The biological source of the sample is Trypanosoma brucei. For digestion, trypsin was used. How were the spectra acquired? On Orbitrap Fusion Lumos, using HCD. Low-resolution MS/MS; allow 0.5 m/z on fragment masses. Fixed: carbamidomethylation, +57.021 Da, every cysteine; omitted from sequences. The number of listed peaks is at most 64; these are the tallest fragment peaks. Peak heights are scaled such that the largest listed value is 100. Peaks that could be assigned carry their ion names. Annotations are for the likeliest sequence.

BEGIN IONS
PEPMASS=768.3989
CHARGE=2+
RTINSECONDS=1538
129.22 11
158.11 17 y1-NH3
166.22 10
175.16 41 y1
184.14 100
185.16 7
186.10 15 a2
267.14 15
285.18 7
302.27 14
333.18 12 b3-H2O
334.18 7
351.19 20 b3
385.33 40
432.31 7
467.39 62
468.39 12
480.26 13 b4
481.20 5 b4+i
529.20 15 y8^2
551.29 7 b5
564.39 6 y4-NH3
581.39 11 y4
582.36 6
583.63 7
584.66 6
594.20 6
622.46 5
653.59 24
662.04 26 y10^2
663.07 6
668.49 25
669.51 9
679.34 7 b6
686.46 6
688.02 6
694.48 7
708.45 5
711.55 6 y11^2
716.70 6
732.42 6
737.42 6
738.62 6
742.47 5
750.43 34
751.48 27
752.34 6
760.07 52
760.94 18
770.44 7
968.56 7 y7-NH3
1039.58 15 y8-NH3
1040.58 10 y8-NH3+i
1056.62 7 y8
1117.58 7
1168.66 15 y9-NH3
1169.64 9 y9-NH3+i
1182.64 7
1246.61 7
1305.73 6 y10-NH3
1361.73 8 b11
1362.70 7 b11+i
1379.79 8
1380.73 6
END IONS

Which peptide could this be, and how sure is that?
1. NVHEAQFEHLRR | 99%

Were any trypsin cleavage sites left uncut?
No cut occurred after R11, so the count is 1.